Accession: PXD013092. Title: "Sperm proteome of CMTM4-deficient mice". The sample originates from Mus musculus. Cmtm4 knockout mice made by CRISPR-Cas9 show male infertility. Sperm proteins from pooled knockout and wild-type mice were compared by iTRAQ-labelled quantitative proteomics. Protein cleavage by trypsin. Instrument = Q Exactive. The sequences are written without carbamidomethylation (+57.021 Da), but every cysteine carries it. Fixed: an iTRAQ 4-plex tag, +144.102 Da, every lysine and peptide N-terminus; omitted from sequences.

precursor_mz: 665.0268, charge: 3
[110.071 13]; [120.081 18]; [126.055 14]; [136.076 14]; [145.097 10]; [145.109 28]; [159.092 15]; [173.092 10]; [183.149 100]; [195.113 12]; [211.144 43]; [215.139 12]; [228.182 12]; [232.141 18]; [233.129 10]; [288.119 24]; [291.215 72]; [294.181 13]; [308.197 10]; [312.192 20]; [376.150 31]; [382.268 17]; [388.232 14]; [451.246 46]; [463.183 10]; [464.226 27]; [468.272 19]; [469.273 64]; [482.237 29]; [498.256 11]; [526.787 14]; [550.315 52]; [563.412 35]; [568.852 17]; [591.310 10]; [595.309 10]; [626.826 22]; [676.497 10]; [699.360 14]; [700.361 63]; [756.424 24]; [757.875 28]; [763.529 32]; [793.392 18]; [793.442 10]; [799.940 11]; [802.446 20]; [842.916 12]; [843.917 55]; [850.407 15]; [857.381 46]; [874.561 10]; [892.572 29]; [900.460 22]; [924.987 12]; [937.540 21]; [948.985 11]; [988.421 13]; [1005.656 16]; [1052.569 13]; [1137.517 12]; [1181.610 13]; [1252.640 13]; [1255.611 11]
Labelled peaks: y1 = 291.215 | y2 = 563.412 | y3 = 676.497 | y4 = 763.529 | y4 2+ = 382.268 | y5 = 892.572 | y6 = 1005.656 | y7 2+ = 568.852 | y10 2+ = 756.424 | y11 2+ = 799.940 | b1 = 232.141 | b3 = 482.237 | b6 = 857.381 | b7 = 988.421 | y5-H2O = 874.561 | b3-H2O = 464.226 | PYD internal = 376.150 | SPYD internal = 463.183 | immonium Y = 136.076 | tag ion = 145.109
Peptide: SYSPYDMLESIKK
Estimated probability: 99%
Modified residues: only the fixed ones
Calculated monoisotopic mass: 1992.0603 Da
Precursor mass error: -0.9 ppm
Intensity explained: 34%
Organism: Mus musculus
Observed mass: 1992.059 Da
Stretches of unproven order: P4-D6